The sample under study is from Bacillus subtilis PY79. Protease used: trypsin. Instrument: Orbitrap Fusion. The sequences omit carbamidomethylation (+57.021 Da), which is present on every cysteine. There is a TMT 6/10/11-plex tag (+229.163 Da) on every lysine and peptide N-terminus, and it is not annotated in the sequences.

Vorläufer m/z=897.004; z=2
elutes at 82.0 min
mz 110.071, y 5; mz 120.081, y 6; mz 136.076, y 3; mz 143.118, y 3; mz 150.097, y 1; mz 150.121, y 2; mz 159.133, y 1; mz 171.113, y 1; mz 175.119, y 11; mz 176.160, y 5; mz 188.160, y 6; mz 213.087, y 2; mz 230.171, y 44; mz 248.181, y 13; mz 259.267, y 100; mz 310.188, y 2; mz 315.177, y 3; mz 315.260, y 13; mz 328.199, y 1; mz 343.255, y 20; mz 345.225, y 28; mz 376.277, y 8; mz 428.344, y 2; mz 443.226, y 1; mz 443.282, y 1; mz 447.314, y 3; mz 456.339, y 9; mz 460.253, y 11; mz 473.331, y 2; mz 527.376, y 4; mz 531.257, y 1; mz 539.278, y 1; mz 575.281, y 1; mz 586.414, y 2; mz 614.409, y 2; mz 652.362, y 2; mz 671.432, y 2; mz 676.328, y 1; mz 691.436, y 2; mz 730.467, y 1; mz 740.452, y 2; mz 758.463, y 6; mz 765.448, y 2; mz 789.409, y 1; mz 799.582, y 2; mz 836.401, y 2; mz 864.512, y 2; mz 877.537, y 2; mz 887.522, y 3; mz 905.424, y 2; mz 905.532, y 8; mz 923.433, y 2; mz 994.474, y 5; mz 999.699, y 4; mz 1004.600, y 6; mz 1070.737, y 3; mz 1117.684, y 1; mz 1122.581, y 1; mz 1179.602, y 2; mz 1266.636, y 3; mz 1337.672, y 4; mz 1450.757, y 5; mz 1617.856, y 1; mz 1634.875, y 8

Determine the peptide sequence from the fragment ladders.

Neutral mass 1791.993 Da (precursor m/z 897.004, 2+).

y series read C-terminus first; origin at water plus a proton (19.018):
y1 175.119: +156.101 = R
y3 345.225: +170.106 = tentatively A + V, or G + L/I, order unknown
y4 460.253: +115.028 = D
y5 575.281: +115.028 = D
y6 676.328: +101.047 = T
y7 789.409: +113.081 = L/I
y? 1122.581: +333.172 = residues left unassigned
y? 1179.602: +57.021 = G
y? 1266.636: +87.034 = S
y? 1337.672: +71.036 = A
y? 1450.757: +113.085 = L/I
From the last y ion to the whole peptide (MH+): 342.24 = L/I with the terminal +229.16

b ions: N-terminus first, starting mass one proton (1.007):
b1 343.255: +342.248 = L/I with the terminal +229.16
b2 456.339: +113.084 = L/I
b3 527.376: +71.037 = A
b4 614.409: +87.033 = S
b5 671.432: +57.023 = G
b6 758.463: +87.031 = S
b7 905.532: +147.069 = F
b8 1004.600: +99.068 = V
b9 1117.684: +113.084 = L/I

These singly charged ions give only part of the sequence: LLASGSFVLTDD[gap 170.106]R. Each L may be isoleucine.

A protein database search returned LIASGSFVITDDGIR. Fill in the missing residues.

170.106 Da is GI, whose residues add up to 170.106.
Its calculated mass is 1791.993 Da, and the precursor gives 1791.993.

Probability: 0.99
Fragment matches:
120.081,immonium F
175.119,y1
230.171,tag ion
315.260,a1
328.199,y3-NH3
343.255,b1
345.225,y3
428.344,a2
443.226,y4-NH3
456.339,b2
460.253,y4
527.376,b3
575.281,y5
586.414,a4
614.409,b4
671.432,b5
676.328,y6
730.467,a6
740.452,b6-H2O
758.463,b6
789.409,y7
877.537,a7
887.522,b7-H2O
905.532,b7
1004.600,b8
1117.684,b9
1122.581,y10
1179.602,y11
1266.636,y12
1337.672,y13
1450.757,y14